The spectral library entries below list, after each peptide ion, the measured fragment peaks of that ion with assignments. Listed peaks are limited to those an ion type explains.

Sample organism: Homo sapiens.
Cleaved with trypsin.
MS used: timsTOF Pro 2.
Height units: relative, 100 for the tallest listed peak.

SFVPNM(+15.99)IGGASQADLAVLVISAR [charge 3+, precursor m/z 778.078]
peak 235.106 I=6 [b2]
peak 446.267 I=59 [y4]
peak 472.217 I=24 [PNM(+15.99)I internal]
peak 545.338 I=70 [y5]
peak 658.416 I=100 [y6]
peak 757.483 I=90 [y7]
peak 788.369 I=12 [b7-NH3]
peak 805.381 I=35 [b7]
peak 828.525 I=61 [y8]
peak 941.607 I=24 [y9]
peak 990.471 I=10 [b10]
peak 1056.637 I=38 [y10]
peak 1127.694 I=8 [y11]
peak 1391.616 I=15 [b14]
peak 1504.687 I=13 [b15]
peak 1557.740 I=21 [b16-H2O]
How sure: high

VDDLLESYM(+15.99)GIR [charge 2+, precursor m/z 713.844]
peak 288.205 I=6 [y2]
peak 330.129 I=16 [b3]
peak 345.222 I=10 [y3]
peak 415.219 I=16 [a4]
peak 443.211 I=16 [b4]
peak 457.225 I=5 [DDLL internal]
peak 655.322 I=13 [y5]
peak 685.330 I=13 [b6]
peak 705.343 I=7 [p-NH3++]
peak 742.355 I=48 [y6]
peak 807.394 I=33 [y7-CH4SO]
peak 854.374 I=5 [y7-NH3]
peak 871.390 I=100 [y7]
peak 920.476 I=22 [y8-CH4SO]
peak 984.468 I=82 [y8]
peak 1097.559 I=13 [y9]
peak 1194.574 I=4 [y10-H2O]
peak 1212.585 I=9 [y10]
peak 1263.607 I=9 [y11-CH4SO]
peak 1327.609 I=14 [y11]
How sure: high

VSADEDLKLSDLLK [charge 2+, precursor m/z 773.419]
peak 373.281 I=2 [y3]
peak 575.335 I=4 [y5]
peak 587.292 I=1 [b11++]
peak 617.237 I=1 [b6]
peak 680.370 I=2 [y12++]
peak 688.422 I=4 [y6]
peak 715.385 I=1 [y13-NH3++]
peak 816.518 I=4 [y7]
peak 858.408 I=1 [b8]
peak 971.491 I=1 [b9]
peak 1446.766 I=18 [y13]
peak 1545.825 I=100 [p]
How sure: high